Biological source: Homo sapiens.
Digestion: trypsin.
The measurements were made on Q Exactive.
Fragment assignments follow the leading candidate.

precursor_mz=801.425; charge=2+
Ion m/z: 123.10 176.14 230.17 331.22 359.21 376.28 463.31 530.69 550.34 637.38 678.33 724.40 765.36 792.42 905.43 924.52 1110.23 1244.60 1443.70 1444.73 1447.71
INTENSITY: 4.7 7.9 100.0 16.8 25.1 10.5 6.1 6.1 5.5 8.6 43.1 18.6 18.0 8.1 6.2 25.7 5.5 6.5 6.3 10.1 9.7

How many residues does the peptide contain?
Number of residues: 11.

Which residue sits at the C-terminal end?
Residue: lysine (K).

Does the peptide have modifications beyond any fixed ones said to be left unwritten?
Modified: yes (a TMT 6/10/11-plex tag on the N-terminus and a TMT 6/10/11-plex tag on K11).

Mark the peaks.
230.17 [whole tag]; 331.22 [a1]; 359.21 [b1]; 376.28 [y1]; 463.31 [y2]; 550.34 [y3]; 637.38 [y4]; 678.33 [b4]; 724.40 [y5]; 765.36 [b5]; 792.42 [precursor-18^2+]; 924.52 [y7]

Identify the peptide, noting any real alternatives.
  (+229.16)-EGFDSISSSSK(+229.16) | confident, 99%